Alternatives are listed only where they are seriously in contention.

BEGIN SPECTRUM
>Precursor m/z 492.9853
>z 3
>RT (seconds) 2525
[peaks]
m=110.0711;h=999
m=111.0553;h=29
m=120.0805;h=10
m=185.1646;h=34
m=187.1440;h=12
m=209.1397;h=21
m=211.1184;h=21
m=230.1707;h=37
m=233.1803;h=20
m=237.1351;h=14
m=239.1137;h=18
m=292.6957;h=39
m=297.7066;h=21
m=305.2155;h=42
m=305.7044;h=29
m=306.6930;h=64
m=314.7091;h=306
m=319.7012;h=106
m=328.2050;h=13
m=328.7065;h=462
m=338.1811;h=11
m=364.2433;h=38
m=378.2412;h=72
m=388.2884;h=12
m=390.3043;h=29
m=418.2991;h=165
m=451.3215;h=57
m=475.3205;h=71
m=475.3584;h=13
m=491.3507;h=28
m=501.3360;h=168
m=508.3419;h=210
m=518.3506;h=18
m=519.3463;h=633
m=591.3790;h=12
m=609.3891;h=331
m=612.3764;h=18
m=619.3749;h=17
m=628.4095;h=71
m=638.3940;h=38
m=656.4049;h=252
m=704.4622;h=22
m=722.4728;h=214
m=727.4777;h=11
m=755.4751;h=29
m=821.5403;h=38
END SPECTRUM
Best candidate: [TMTpro]-LTHVLTGK[TMTpro], probability 99%
Error: +1.3 ppm | Explained intensity: 84% | Bonds covered: 7 of 7 | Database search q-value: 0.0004 | From protein: Stromal cell-derived factor 2-like protein 1 (SDF2L1, Q9HCN8) | Species: Homo sapiens | Order taken from the database: none
Ion assignments: imm H = 110.0711 | int. HV-CO = 209.1397 | int. TH-CO = 211.1184 | int. HV = 237.1351 | int. TH = 239.1137 | tag ion = 305.2155 | b3-H2O²⁺ = 319.7012 | b3²⁺ = 328.7065 | int. THV = 338.1811 | b4²⁺ = 378.2412 | a1 = 390.3043 | b1 = 418.2991 | y1 = 451.3215 | a2 = 491.3507 | b2-H2O = 501.3360 | y2 = 508.3419 | b2 = 519.3463 | y3-H2O = 591.3790 | y3 = 609.3891 | a3 = 628.4095 | b3-H2O = 638.3940 | b3 = 656.4049 | y4-H2O = 704.4622 | y4 = 722.4728 | a4 = 727.4777 | b4 = 755.4751 | y5 = 821.5403

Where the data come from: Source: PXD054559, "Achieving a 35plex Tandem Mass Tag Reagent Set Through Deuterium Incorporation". The sample was obtained from Homo sapiens. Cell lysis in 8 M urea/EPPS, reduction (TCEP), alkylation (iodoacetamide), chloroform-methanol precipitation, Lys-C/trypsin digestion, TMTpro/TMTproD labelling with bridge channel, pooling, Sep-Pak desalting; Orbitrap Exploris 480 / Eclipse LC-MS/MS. Conditions of this sample: material: cells. Protease used: trypsin. Fragmentation used: HCD.